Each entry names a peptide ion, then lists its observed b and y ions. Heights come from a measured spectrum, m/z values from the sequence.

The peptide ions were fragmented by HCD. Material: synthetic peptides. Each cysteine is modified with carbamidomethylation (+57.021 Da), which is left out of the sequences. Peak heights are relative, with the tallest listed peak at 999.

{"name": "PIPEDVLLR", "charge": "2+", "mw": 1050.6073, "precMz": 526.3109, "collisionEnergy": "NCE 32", "ms2": [[175.119, 30, "y1"], [211.144, 140, "b2"], [288.203, 10, "y2"], [401.287, 20, "y3"], [421.243, 440, "y7(2+)"], [500.355, 80, "y4"], [615.382, 130, "y5"], [744.425, 120, "y6"], [841.478, 999, "y7"], [954.562, 20, "y8"]]}

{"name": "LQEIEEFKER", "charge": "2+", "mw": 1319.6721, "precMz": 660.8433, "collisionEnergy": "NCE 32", "ms2": [[175.119, 190, "y1"], [242.150, 839, "b2"], [304.162, 100, "y2"], [371.193, 480, "b3"], [419.209, 30, "y6(2+)"], [432.257, 110, "y3"], [475.751, 50, "y7(2+)"], [484.277, 30, "b4"], [540.272, 100, "y8(2+)"], [579.325, 260, "y4"], [604.301, 150, "y9(2+)"], [708.367, 300, "y5"], [837.410, 639, "y6"], [950.494, 490, "y7"], [1079.537, 999, "y8"], [1207.595, 50, "y9"]]}

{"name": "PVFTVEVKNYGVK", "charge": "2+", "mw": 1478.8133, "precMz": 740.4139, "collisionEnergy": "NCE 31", "ms2": [[147.113, 270, "y1"], [197.128, 999, "b2"], [246.181, 50, "y2"], [303.203, 120, "y3"], [344.197, 450, "b3"], [445.245, 340, "b4"], [466.266, 100, "y4"], [468.761, 30, "y8(2+)"], [518.295, 110, "y9(2+)"], [544.313, 90, "b5"], [568.819, 140, "y10(2+)"], [580.309, 260, "y5"], [642.353, 879, "y11(2+)"], [673.356, 170, "b6"], [691.888, 230, "y12(2+)"], [708.404, 330, "y6"], [772.424, 100, "b7"], [807.472, 310, "y7"], [900.519, 30, "b8"], [936.515, 629, "y8"], [1014.562, 20, "b9"], [1035.583, 340, "y9"], [1136.631, 460, "y10"], [1177.625, 30, "b10"], [1234.647, 30, "b11"], [1283.699, 589, "y11"], [1333.715, 50, "b12"], [1382.768, 50, "y12"]]}

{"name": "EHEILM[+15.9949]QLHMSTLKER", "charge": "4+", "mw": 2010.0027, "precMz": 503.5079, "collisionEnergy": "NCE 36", "ms2": [[175.119, 749, "y1"], [267.109, 749, "b2"], [304.162, 500, "y2"], [396.151, 444, "b3"], [432.257, 999, "y3"], [432.734, 83, "y7(2+)"], [501.263, 860, "y8(2+)"], [509.235, 389, "b4"], [545.341, 361, "y4"], [557.805, 222, "y9(2+)"], [621.835, 83, "y10(2+)"], [622.320, 305, "b5"], [646.388, 250, "y5"], [695.352, 83, "y11(2+)"], [733.420, 999, "y6"], [751.895, 111, "y12(2+)"], [769.355, 83, "b6"], [864.461, 777, "y7"], [1001.520, 389, "y8"]]}

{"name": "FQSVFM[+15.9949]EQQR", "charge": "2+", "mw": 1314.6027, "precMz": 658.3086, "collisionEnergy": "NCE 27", "ms2": [[175.119, 40, "y1"], [276.134, 569, "b2"], [303.178, 50, "y2"], [363.166, 150, "b3"], [427.695, 80, "y6(2+)"], [431.236, 80, "y3"], [462.235, 20, "b4"], [477.229, 20, "y7(2+)"], [520.745, 20, "y8(2+)"], [560.279, 110, "y4"], [584.774, 40, "y9(2+)"], [609.303, 20, "b5"], [707.314, 170, "y5"], [854.383, 539, "y6"], [953.451, 200, "y7"], [1040.483, 999, "y8"], [1168.542, 10, "y9"]]}